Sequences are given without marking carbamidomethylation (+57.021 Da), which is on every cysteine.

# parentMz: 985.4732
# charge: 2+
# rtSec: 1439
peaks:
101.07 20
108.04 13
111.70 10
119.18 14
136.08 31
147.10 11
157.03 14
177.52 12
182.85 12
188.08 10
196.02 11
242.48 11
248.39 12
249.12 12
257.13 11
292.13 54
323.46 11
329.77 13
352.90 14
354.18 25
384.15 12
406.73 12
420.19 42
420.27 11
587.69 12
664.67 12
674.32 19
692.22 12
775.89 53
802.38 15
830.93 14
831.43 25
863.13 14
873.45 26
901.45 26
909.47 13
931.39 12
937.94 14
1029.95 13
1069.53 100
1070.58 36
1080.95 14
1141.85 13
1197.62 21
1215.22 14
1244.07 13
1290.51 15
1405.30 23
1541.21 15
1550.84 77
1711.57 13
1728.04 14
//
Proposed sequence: YQQPQQQPVAQSYGGYK
Conf.: 0.90
Mods: none; Molecular formula: C88H128N24O28; Explained intensity: 34%; Protein match: LIM and SH3 domain protein 1 (LASP1, Q14847); Protein positions: 171-187; Species: Homo sapiens; Order not shown by the fragments: Y1-Q2, P4-Q7, P8-A10, S12-K17
Explained peaks: 101.07 immonium Q, 136.08 immonium Y, 292.13 b2, 354.18 QQP internal, 420.19 b3, 674.32 y6, 775.89 y14 2+, 802.38 y7, 1069.53 y10

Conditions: The biological source of the sample is Homo sapiens. The experiment used HCD for fragmentation.